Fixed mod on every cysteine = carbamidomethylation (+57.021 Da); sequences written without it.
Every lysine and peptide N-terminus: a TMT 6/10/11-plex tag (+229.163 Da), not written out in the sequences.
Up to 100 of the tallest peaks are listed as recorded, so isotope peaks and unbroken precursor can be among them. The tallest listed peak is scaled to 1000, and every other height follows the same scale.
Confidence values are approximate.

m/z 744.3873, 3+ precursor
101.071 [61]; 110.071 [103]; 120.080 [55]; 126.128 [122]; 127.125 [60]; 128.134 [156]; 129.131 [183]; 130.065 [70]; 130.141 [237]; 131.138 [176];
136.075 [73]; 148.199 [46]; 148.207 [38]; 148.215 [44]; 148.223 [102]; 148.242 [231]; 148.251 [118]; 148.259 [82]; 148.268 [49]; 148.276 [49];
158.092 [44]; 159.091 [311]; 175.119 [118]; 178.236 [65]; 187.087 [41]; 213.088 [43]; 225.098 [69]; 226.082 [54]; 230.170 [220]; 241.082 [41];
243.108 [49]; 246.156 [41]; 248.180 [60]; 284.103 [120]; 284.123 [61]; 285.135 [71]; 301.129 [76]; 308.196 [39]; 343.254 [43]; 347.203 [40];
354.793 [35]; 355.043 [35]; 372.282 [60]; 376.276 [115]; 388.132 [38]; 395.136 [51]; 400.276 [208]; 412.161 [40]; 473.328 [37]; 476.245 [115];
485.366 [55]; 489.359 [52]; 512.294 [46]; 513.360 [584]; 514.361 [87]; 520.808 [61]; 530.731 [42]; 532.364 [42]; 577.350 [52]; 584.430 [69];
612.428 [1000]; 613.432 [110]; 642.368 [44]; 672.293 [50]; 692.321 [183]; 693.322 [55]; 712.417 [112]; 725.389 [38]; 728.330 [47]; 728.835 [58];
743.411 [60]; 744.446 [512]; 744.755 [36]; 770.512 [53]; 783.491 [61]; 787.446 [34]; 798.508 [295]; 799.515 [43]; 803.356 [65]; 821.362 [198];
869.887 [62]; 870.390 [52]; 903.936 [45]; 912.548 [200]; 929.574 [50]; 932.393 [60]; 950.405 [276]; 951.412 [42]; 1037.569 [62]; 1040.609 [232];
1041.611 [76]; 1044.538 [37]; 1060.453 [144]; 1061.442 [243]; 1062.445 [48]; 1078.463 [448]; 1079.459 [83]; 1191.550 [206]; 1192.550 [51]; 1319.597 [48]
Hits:
  GLLVWNQIQEESEETAR, probability 98%
Modifications: only the fixed ones; Formula: C94[13C]4H156N25[15N]O33; Precursor error: -1.4 ppm; Share of listed intensity explained: 66%; Cleavages seen: 14 of 16; Protein: Solute carrier family 23 member 1-like (LOC102900083, A0ABI7WHL7); Taxon: Felis catus; Precursor neutral mass: 2230.140 Da; Order not shown by the fragments: G1-L2, S12-E13
Labelled peaks: y(1) 175.119; y(2) 246.156; y(3) 347.203; y(4) 476.245; y(6) 692.321; y(7) 821.362; y(8) 950.405; y(9) 1078.463; y(10) 1191.550; y(11) 1319.597; b(2) 400.276; b(3) 513.360; b(4) 612.428; b(5) 798.508; b(6) 912.548; b(7) 1040.609; y(1)-NH3 158.092; y(7)-H2O 803.356; y(8)-H2O 932.393; y(9)-H2O 1060.453; y(9)-NH3 1061.442; y(9)-H2O 2+ 530.731; a(2) 372.282; a(3) 485.366; a(4) 584.430; a(5) 770.512; internal-NQ 243.108; internal-WN 301.129; immonium Q 101.071; immonium W 159.091; intact tag 230.170; reporter ion 126.128; reporter ion 127.125; reporter ion 128.134; reporter ion 129.131; reporter ion 130.141; reporter ion 131.138; b(3) 13C 514.361; b(4) 13C 613.432; y(6) 13C 693.322; b(5) 13C 799.515; y(8) 13C 951.412; b(7) 13C 1041.611; y(9)-NH3 13C 1062.445; y(9) 13C 1079.459; y(10) 13C 1192.550

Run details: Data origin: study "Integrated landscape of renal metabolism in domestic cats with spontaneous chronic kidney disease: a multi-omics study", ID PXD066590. Biological source: Felis catus. Recorded for this sample: material: kidney medulla. Protease: trypsin. Instrument used: Orbitrap Fusion Lumos.